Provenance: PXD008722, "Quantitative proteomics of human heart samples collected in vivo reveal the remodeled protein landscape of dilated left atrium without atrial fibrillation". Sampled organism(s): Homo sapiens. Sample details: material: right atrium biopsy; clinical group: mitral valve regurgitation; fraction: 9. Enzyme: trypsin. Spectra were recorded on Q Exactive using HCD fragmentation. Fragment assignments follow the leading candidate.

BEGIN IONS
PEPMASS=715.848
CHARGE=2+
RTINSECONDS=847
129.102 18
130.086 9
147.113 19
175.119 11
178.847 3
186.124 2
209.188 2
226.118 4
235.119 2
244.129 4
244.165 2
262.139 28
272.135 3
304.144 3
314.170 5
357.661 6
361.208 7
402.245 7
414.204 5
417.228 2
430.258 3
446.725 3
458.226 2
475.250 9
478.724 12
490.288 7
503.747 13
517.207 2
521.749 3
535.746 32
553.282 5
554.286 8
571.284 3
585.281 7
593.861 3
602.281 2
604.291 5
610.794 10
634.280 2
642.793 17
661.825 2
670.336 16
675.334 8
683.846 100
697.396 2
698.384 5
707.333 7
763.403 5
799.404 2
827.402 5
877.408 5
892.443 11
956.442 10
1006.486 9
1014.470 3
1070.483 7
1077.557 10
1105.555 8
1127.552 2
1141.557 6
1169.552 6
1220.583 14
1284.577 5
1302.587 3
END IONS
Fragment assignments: 147.113 (y1) | 262.139 (y2) | 361.208 (y3) | 475.250 (y4) | 604.291 (y5) | 877.408 (y7) | 1014.470 (y8) | 1127.552 (y9) | 304.144 (b2) | 417.228 (b3) | 554.286 (b4) | 357.661 (b5(2+)) | 827.402 (b6) | 414.204 (b6(2+)) | 956.442 (b7) | 478.724 (b7(2+)) | 1070.483 (b8) | 535.746 (b8(2+)) | 1169.552 (b9) | 585.281 (b9(2+)) | 1284.577 (b10) | 642.793 (b10(2+)) | 129.102 (y1-H2O) | 130.086 (y1-NH3) | 244.129 (y2-H2O) | 458.226 (y4-NH3) | 490.288 (b4-CH4SO) | 763.403 (b6-CH4SO) | 892.443 (b7-CH4SO) | 1006.486 (b8-CH4SO) | 1105.555 (b9-CH4SO) | 1220.583 (b10-CH4SO) | 634.280 (b10-NH3(2+)) | 799.404 (a6) | 1141.557 (a9) | 683.846 (p-CH4SO(2+)) | 707.333 (p-NH3(2+)) | 517.207 (internal C(+57.02)LEN)
Putative peptide: M(+15.99)RIHC(+57.02)LENVDK (confidence 99%)
Share of listed intensity explained: 76% | Bond coverage: 9 of 10 | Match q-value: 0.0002 | Neutral mass: 1429.681 Da